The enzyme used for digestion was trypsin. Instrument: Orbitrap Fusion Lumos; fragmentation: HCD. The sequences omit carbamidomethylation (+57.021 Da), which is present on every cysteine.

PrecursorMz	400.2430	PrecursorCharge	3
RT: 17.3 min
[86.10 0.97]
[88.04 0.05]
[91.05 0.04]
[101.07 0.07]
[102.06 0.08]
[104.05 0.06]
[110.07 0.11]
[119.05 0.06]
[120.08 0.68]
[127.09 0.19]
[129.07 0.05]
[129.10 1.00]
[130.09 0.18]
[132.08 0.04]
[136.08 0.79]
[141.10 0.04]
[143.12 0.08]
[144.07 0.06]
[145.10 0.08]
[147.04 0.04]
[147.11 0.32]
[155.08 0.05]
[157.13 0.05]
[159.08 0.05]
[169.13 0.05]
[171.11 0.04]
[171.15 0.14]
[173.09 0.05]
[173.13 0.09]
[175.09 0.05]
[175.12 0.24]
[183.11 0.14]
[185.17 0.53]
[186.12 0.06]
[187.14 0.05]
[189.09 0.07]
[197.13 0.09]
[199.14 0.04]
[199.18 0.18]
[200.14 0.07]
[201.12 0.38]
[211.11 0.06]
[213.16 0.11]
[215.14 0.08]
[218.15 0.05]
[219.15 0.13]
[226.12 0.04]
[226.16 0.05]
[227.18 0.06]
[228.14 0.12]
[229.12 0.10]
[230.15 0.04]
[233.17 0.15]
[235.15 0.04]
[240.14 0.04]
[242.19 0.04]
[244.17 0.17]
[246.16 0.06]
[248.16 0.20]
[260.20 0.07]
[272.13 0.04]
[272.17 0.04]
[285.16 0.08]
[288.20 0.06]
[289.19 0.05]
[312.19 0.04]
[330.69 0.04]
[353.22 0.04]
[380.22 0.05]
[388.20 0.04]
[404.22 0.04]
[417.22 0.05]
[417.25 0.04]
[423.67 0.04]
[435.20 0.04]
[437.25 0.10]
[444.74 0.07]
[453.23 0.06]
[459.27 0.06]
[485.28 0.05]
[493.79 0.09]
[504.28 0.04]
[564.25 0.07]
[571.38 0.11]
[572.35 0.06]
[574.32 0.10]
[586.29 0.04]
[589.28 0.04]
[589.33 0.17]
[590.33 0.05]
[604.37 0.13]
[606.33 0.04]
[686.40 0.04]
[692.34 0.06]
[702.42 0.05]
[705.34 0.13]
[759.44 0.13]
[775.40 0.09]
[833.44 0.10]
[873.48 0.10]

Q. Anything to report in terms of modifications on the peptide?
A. No modification to report.

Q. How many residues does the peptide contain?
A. A total of 12 residues.

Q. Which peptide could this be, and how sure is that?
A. VILNGLGKDAAK - confident, 99%

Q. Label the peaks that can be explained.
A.
m/z 147.11: y1
m/z 218.15: y2
m/z 289.19: y3
m/z 145.10: y3++
m/z 404.22: y4
m/z 589.33: y6
m/z 702.42: y7
m/z 759.44: y8
m/z 380.22: y8++
m/z 873.48: y9
m/z 437.25: y9++
m/z 493.79: y10++
m/z 213.16: b2
m/z 129.10: y1-H2O
m/z 130.09: y1-NH3
m/z 200.14: y2-H2O
m/z 201.12: y2-NH3
m/z 485.28: y10-NH3++
m/z 185.17: a2
m/z 228.14: int GLG
m/z 285.16: int LNG
m/z 86.10: imm. L/I
m/z 88.04: imm. D

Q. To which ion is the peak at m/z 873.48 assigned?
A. Peak at m/z 873.48, assigned y9: the last 9 residues (NGLGKDAAK), charge 1+.

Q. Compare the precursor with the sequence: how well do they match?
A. A theoretical m/z of 400.2433 puts the error at -0.8 ppm.

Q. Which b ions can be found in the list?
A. b2.

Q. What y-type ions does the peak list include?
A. y1, y2, y3, y4, y6, y7, y8, y9 and y10.